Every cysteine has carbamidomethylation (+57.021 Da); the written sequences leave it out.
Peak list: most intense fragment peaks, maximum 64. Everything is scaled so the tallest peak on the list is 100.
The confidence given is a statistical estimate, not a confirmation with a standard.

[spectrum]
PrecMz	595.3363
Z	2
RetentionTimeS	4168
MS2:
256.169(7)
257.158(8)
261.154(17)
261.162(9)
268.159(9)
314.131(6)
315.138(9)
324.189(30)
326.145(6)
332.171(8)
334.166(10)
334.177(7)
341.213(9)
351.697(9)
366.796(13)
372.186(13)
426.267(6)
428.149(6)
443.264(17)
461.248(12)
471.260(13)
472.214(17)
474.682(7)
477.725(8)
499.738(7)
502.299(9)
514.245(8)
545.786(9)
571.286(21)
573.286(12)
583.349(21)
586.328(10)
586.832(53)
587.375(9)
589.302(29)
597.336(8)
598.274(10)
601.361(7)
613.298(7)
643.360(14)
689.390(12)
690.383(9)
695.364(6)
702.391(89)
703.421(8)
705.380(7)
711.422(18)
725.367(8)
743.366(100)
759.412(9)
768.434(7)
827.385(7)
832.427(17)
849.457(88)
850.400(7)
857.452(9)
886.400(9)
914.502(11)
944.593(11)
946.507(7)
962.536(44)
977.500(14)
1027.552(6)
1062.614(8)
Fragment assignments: y3 = 461.248 | y4 = 589.302 | y5 = 702.391 | y5^2 = 351.697 | y6 = 849.457 | y7 = 962.536 | b3 = 341.213 | b5 = 601.361 | y2-H2O = 257.158 | y6-NH3 = 832.427 | b3-NH3 = 324.189 | b4-NH3 = 471.260 | b5-H2O = 583.349 | b6-H2O = 711.422 | precursor-H2O^2 = 586.328 | precursor-NH3^2 = 586.832 | LFLQ internal = 502.299
Peptide: QVLFLQWQK (firm)
Chemical formula: C58H88N14O13; Error: -6.3 ppm; From protein: Hexosyltransferase (B3GNT3, A4IFK5); Protein positions: 189-197

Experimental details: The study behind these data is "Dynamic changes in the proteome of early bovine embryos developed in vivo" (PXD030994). Source species: Bos taurus. The digesting enzyme was trypsin. What were the spectra measured on? timsTOF Pro.